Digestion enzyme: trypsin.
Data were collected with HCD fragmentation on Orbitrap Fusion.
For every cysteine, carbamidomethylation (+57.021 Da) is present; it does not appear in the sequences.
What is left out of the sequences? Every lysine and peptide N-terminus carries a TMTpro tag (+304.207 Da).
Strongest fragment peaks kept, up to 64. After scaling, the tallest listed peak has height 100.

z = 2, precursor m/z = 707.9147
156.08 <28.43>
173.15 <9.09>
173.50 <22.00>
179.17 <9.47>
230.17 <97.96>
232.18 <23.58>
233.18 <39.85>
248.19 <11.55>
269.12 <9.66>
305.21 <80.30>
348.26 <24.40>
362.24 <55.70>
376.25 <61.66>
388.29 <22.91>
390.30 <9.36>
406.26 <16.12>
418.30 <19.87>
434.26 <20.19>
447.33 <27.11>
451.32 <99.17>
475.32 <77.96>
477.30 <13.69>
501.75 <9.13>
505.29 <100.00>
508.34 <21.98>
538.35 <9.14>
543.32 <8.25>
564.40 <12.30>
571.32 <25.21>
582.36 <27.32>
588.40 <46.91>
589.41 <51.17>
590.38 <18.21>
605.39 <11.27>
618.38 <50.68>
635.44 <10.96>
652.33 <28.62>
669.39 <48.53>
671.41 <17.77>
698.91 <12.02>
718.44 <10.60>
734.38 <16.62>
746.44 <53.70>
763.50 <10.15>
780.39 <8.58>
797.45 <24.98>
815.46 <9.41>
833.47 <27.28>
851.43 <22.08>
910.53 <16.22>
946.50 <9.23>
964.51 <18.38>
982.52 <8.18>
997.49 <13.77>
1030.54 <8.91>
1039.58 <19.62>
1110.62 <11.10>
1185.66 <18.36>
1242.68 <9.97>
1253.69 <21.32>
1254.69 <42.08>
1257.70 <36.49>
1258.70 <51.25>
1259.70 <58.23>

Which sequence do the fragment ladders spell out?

Precursor: m/z 707.9147; charge: 2+; neutral mass: 1413.815 Da.

Starting from water plus a proton (19.018), the y series reads from the C-terminus:
y1 451.32: +432.30 = K(+304.21)
y2 582.36: +131.04 = M
y3 669.39: +87.03 = S
y4 797.45: +128.06 = Q
y5 910.53: +113.08 = L/I
y6 1039.58: +129.05 = E
From the last y ion to the intact peptide (MH+): 375.24 = A with the terminal +304.21

b series from the N-terminal end, starting value H+ (1.007):
b1 376.25: +375.24 = A with the terminal +304.21
b2 505.29: +129.04 = E
b3 618.38: +113.09 = L/I
b4 746.44: +128.06 = Q
b5 833.47: +87.03 = S
b6 964.51: +131.04 = M
The whole peptide (MH+ - H2O) lies 432.30 above the last b ion, matching K(+304.21)

This spectrum was matched to AEIQSMK, which has a computed mass of 1413.815 Da. The mass differences alone cannot distinguish L from I.

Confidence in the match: 98%
Annotated peaks:
305.21 whole tag
348.26 a1
376.25 b1
451.32 y1
477.30 a2
505.29 b2
582.36 y2
590.38 a3
618.38 b3
669.39 y3
698.91 precursor-H2O(2+)
718.44 a4
746.44 b4
797.45 y4
815.46 b5-H2O
833.47 b5
910.53 y5
946.50 b6-H2O
964.51 b6
1039.58 y6